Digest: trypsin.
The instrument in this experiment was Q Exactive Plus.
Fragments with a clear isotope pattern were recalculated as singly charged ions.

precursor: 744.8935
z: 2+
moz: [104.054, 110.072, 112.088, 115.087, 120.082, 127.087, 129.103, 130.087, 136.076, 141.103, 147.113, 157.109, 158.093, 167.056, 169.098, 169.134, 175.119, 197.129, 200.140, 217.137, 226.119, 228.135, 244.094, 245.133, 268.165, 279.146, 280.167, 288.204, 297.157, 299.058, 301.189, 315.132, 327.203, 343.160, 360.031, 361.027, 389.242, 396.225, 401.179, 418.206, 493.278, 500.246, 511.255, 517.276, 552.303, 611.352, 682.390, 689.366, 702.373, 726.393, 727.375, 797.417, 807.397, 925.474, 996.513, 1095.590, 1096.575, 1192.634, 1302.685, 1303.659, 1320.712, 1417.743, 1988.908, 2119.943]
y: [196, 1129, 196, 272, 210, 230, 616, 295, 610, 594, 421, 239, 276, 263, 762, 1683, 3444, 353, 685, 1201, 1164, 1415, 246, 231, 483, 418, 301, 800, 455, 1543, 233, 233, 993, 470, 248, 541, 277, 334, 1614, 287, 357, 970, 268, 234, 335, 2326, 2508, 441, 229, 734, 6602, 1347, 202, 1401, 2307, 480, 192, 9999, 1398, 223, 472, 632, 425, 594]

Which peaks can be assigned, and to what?
175.119: y1 | 288.204: y2 | 611.352: y5 | 682.390: y6 | 797.417: y7 | 925.474: y8 | 996.513: y9 | 1095.590: y10 | 1192.634: y11 | 1417.743: y13 | 169.098: b2 | 297.157: b3 | 493.278: b5 | 807.397: b8 | 157.109: y1-H2O | 158.093: y1-NH3 | 1302.685: y12-H2O | 1303.659: y12-NH3 | 279.146: b3-H2O | 141.103: a2 | 169.134: internal-PV-CO | 197.129: internal-PV | 226.119: internal-PQ | 244.094: internal-QD | 268.165: internal-PVA | 315.132: internal-AQD | 396.225: internal-QPVA | 511.255: internal-PVAQD | 112.088: imm(R-NH3)

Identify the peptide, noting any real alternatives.
APQPVAQDAPPELR (confidence 0.99)

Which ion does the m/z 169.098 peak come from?
Peak at m/z 169.098, assigned b2: the first 2 residues (AP), charge 1+.

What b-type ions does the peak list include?
b2, b3, b5 and b8.

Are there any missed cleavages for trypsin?
None were missed.

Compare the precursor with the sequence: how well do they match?
Error in ppm: -0.5 (calculated m/z 744.8939).